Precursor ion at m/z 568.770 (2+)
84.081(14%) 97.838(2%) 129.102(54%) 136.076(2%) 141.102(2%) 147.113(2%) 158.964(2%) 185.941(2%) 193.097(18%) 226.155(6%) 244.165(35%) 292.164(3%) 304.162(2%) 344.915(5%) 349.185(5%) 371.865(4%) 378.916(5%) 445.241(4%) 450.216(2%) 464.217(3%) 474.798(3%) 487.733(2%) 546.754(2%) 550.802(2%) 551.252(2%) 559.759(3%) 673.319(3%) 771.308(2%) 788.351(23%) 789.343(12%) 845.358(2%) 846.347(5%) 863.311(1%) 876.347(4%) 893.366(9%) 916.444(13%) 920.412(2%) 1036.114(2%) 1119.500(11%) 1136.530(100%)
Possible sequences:
- (cam)-YKDNNSNPK [0.85]
Formula: C47H73N15O18 | Matched intensity: 80% | Bond coverage: 6 of 8 | Source protein: Conserved repeat domain protein (Fjoh_3952, A5FCV7) | Location: 3173-3181 | Measured neutral mass: 1135.525 Da | Residues whose order the peaks leave open: S6-N7
Assignments:
- 84.08: immonium K-NH3
- 129.10: y1-H2O
- 136.08: immonium Y
- 147.11: y1
- 193.10: a1
- 226.16: y2-H2O
- 244.17: y2
- 349.19: b2
- 445.24: y4
- 450.22: y8-NH3^2+
- 464.22: b3
- 559.76: precursor-H2O^2+
- 673.32: y6
- 788.35: y7
- 876.35: b7-NH3
- 893.37: b7
- 916.44: y8
- 1136.53: precursor

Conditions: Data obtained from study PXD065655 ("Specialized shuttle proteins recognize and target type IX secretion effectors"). The biological material was derived from Flavobacterium johnsoniae. Sample details: strain: CJ1827 (streptomycin-resistant derivative of ATCC 17061); material: cell lysate; medium: Casitone Yeast Extract (CYE); extract: anti-GFP co-immunoprecipitation after DSSO cross-linking. Enzyme: trypsin. The instrument was Q Exactive Plus. Fragments with a clear isotope pattern were recalculated as singly charged ions.